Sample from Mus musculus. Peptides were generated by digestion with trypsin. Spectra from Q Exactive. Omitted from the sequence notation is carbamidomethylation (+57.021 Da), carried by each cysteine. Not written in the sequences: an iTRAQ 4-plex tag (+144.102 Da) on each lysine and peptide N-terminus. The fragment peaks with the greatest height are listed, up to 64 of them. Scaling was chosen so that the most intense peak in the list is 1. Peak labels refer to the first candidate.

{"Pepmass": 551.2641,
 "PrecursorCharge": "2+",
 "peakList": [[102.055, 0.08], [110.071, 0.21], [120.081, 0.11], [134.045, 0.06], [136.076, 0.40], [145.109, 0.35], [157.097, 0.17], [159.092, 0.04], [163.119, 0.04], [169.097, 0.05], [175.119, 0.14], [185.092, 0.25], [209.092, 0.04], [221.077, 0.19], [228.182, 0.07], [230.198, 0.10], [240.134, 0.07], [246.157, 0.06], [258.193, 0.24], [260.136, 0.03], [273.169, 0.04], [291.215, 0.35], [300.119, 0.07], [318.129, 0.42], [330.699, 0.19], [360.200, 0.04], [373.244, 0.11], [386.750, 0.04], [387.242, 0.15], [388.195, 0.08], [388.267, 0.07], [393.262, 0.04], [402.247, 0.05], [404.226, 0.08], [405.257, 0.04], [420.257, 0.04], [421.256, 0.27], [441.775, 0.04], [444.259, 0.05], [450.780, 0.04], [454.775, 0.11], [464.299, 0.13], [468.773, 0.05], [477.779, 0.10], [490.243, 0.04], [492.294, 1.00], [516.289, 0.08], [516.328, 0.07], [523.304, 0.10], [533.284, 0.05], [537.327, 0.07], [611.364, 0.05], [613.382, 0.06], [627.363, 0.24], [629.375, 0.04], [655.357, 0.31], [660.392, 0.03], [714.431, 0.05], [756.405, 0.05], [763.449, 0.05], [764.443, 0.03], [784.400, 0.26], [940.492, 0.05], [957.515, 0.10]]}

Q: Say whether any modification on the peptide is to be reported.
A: No, none.

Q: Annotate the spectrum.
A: 134.045 [y1+ +D] | 221.077 [y2+ +S] | 318.129 [y3+ +P] | 258.193 [b1+ +L] | 421.256 [b2+ +Y] | 492.294 [b3+ +A] | 655.357 [b4+ +Y] | 784.400 [b5+ +E] | 300.119 [y3-H2O+] | 230.198 [a1+] | 393.262 [a2+] | 464.299 [a3+] | 627.363 [a4+] | 756.405 [a5+] | 157.097 [PS-CO internal] | 185.092 [PS internal] | 102.055 [immonium E] | 136.076 [immonium Y] | 145.109 [whole tag]

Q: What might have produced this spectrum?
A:
#1 LYAYEPSD: 99%